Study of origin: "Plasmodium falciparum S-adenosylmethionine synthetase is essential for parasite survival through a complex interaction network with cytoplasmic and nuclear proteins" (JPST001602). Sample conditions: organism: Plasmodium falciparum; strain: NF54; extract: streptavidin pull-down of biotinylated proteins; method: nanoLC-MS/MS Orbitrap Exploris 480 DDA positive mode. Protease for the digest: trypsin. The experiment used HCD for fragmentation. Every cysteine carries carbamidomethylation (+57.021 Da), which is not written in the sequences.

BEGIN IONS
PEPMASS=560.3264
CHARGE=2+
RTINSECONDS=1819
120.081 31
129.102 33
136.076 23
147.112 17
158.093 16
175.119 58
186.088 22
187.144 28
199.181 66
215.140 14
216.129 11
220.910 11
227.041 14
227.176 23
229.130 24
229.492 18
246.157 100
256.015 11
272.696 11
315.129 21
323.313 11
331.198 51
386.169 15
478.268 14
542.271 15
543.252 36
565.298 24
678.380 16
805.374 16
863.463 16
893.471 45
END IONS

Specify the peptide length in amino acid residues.
It has 10 residues.

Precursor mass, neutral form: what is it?
1118.638 Da, found by subtracting 1.00728 from the m/z and multiplying the difference by 2.

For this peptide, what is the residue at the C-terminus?
Lysine, i.e. K.

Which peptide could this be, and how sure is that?
LLNTISFPSK, 99%

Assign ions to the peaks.
mz,ion
120.081,Imm-F
129.102,y1-H2O
147.112,y1
199.181,a2
227.176,b2
331.198,y3
478.268,y4
565.298,y5
678.380,y6
893.471,y8